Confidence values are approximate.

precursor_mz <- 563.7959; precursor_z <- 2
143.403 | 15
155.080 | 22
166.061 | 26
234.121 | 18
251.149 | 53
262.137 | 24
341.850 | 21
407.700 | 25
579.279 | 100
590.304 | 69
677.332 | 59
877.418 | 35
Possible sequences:
1. HLGTQGAVTDK (prob. 90%)
PTMs: none; Molecular formula: C47H79N15O17; Theoretical neutral mass: 1125.5778 Da; Mass error: -0.5 ppm; Intensity explained: 31%; Source protein: IQ motif and SEC7 domain-containing protein 3 (IQSEC3, Q9UPP2); Residues: 141-151; Taxon: Homo sapiens; Residues the ladder does not order: H1-L2, G3-Q5, G6-T9, D10-K11
Annotation: 251.15 (b2) | 262.14 (y2) | 590.30 (y6)

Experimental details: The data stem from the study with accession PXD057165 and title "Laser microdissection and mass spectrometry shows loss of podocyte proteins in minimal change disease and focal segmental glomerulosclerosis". The sample comes from Homo sapiens. Conditions of this sample: material: kidney glomeruli (laser-microdissected, FFPE biopsy); clinical group: primary focal segmental glomerulosclerosis. Protease used: trypsin. Tandem mass spectra were obtained on Q Exactive.